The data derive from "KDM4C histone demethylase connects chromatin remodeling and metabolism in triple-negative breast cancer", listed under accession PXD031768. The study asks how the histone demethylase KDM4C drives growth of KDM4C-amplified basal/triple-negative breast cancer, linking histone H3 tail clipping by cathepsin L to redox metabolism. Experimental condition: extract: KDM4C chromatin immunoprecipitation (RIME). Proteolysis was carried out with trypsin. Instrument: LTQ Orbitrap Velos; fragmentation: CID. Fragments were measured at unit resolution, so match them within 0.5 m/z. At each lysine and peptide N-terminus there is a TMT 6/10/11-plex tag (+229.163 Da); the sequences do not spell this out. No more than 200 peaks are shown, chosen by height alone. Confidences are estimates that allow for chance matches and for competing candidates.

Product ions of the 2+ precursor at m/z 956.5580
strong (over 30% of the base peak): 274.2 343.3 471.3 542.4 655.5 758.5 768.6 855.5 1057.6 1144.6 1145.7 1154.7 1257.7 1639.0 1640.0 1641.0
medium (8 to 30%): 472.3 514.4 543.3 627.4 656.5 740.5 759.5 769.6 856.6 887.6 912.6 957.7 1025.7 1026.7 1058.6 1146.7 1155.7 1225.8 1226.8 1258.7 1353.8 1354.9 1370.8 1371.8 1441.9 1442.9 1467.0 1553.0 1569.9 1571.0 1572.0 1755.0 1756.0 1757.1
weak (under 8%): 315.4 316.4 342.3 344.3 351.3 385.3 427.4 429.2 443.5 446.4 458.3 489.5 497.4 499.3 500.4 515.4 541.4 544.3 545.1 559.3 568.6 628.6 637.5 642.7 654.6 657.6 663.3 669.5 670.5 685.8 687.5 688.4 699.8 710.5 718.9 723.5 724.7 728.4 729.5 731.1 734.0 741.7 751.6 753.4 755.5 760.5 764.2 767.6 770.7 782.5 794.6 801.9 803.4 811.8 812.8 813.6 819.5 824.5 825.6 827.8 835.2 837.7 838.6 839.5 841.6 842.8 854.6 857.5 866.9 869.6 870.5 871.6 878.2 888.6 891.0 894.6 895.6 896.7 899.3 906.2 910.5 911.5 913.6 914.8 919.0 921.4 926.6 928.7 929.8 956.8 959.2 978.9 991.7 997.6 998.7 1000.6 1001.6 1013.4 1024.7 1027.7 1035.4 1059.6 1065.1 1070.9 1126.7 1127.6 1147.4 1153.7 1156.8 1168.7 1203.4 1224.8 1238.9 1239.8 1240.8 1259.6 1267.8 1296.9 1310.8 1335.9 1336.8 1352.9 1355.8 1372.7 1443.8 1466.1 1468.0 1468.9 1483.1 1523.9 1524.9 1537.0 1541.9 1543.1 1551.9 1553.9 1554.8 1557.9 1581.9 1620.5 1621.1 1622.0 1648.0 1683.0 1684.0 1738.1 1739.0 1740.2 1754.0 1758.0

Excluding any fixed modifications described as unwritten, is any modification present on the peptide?
No, nothing to report.

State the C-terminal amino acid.
R, that is, arginine.

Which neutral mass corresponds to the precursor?
(m/z − 1.00728) × 2 = 1911.101 Da.

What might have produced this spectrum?
1. IQALISGIEAQLGDVR - 99%

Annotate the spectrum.
655.5 b_4
1144.6 y_11
768.6 b_5
1639.0 b_14
542.4 b_3
1640.0 b_14 13C
1257.7 y_12
758.5 y_7
1057.6 y_10
471.3 b_2
1145.7 y_11 13C
1154.7 b_9
274.2 y_2
855.5 b_6
343.3 b_1
769.6 b_5 13C
1258.7 y_12 13C
1569.9 y_15
656.5 b_4 13C
912.6 b_7
1155.7 b_9 13C
887.6 y_8
1025.7 b_8
1370.8 y_13
1571.0 y_15 13C
1441.9 y_14
1442.9 y_14 13C
1058.6 y_10 13C
1026.7 b_8 13C
856.6 b_6 13C
759.5 y_7 13C
627.4 a_4
543.3 b_3 13C
1353.8 b_11
1371.8 y_13 13C
472.3 b_2 13C
1467.0 b_12
1225.8 b_10
514.4 a_3
740.5 y_7-18 or a_5
1354.9 b_11 13C
913.6 b_7 13C
1738.1 b_15
1000.6 y_9
894.6 b_7-18
687.5 y_6
541.4 y_5-18
315.4 a_1
559.3 y_5
837.7 b_6-18
1739.0 b_15 13C
1468.0 b_12 13C
888.6 y_8 13C
1551.9 y_15-18
1001.6 y_9 13C
1622.0 b_14-17
688.4 y_6 13C
670.5 y_6-17
1335.9 b_11-18
637.5 b_4-18

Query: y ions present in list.
y2, y5, y6, y7, y8, y9, y10, y11, y12, y13, y14 and y15.